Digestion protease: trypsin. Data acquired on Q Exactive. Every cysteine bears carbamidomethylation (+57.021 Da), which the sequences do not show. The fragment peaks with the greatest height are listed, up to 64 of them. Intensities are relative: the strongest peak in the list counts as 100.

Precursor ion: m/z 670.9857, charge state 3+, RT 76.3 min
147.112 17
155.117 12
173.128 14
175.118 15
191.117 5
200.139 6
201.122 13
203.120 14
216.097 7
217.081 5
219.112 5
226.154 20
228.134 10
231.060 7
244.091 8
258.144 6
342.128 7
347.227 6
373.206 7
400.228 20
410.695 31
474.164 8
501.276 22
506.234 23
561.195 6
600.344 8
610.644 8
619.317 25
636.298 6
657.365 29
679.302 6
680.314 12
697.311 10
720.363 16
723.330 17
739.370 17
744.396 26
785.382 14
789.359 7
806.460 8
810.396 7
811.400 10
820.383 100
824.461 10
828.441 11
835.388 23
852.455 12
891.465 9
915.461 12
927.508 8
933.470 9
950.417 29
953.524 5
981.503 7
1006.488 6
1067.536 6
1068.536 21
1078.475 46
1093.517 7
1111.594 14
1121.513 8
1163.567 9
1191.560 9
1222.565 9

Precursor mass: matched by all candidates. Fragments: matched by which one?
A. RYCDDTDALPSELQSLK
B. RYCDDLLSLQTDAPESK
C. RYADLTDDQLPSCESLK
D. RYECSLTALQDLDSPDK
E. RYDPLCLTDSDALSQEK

C, which is RYADLTDDQLPSCESLK.

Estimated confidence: confident, 99%
Fragment matches: y1 at 147.112, int(SL-CO) at 173.128, int(SL) at 201.122, int(DQ-CO) at 216.097, int(TD) at 217.081, int(DD) at 231.060, int(DQ) at 244.091, y3 at 347.227, y7(2+) at 410.695, int(PSCE) at 474.164, b4 at 506.234, int(PSCES) at 561.195, b5 at 619.317, y5 at 636.298, b6 at 720.363, y6 at 723.330, y7 at 820.383, b7 at 835.388, y8-H2O at 915.461, y8 at 933.470, b8 at 950.417, b9 at 1078.475, a10 at 1163.567, b10 at 1191.560